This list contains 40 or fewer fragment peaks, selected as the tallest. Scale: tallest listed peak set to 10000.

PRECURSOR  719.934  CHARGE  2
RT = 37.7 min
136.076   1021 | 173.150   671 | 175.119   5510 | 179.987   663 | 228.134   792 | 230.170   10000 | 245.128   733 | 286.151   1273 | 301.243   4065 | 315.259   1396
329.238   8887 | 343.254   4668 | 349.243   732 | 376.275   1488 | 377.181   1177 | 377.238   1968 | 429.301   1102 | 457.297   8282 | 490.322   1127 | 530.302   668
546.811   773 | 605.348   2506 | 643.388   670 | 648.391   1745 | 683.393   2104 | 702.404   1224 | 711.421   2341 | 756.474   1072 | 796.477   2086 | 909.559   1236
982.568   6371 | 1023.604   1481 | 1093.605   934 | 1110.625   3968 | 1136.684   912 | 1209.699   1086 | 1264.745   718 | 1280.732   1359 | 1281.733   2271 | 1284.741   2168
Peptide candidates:
#1 (tmt)-VQPEILNLQR	99%
Molecular formula: C61[13C]4H112N17[15N]O18
Monoisotopic mass: 1437.8507 Da
Matched intensity: 70%
Bond coverage: 8 of 9
Assigned peaks:
136.076   1021 ? | 173.150   671 ? | 175.119   5510 y(1) | 179.987   663 ? | 228.134   792 int(LN) | 230.170   10000 tag ion | 245.128   733 ? | 286.151   1273 y(2)-NH3 | 301.243   4065 a(1) | 315.259   1396 ?
329.238   8887 b(1) | 343.254   4668 ? | 349.243   732 ? | 376.275   1488 ? | 377.181   1177 ? | 377.238   1968 ? | 429.301   1102 a(2) | 457.297   8282 b(2) | 490.322   1127 ? | 530.302   668 y(4)
546.811   773 y(9)-H2O++ | 605.348   2506 ? | 643.388   670 y(5) | 648.391   1745 ? | 683.393   2104 b(4) | 702.404   1224 ? | 711.421   2341 p-NH3++ | 756.474   1072 y(6) | 796.477   2086 b(5) | 909.559   1236 b(6)
982.568   6371 y(8) | 1023.604   1481 b(7) | 1093.605   934 y(9)-NH3 | 1110.625   3968 y(9) | 1136.684   912 b(8) | 1209.699   1086 ? | 1264.745   718 b(9) | 1280.732   1359 ? | 1281.733   2271 ? | 1284.741   2168 ?

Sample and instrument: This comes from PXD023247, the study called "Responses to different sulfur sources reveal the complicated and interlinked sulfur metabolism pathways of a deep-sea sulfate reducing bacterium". Organism of origin: Oceanidesulfovibrio marinus. Conditions of this sample: run type: fraction series; strain: CS1; material: cells. Digestion: trypsin. How were the spectra acquired? On Q Exactive Plus, using HCD.